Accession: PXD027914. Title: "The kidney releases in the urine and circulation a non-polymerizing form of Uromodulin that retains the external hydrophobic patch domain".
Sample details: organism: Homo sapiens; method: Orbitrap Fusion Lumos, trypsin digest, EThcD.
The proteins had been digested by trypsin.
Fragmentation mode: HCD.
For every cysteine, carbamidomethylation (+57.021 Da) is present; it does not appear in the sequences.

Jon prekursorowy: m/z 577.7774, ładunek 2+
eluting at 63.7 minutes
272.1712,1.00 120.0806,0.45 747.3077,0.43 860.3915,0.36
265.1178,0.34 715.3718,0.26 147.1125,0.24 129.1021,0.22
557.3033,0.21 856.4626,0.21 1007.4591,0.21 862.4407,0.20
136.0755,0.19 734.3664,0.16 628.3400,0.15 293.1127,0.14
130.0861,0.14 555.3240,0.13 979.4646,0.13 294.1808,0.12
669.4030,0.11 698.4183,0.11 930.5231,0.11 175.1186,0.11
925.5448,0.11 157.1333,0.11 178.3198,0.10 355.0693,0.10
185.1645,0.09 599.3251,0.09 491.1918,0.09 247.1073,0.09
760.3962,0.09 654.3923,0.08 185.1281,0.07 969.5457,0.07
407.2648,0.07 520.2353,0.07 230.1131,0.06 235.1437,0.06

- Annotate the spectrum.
  120.08,immonium F
136.08,immonium Y
175.12,y1
265.12,a2
272.17,y2
293.11,b2
557.30,y5
628.34,y6
715.37,y7
862.44,y8

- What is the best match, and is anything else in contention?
  EYFSAGLDPR
Reliability: 99%

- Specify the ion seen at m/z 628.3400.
  m/z 628.3400: y6, the last 6 residues (AGLDPR), charge 1+.

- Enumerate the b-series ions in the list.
  b2.

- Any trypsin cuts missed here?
  None were missed.

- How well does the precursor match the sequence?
  Calc. m/z 577.7775, error -0.1 ppm.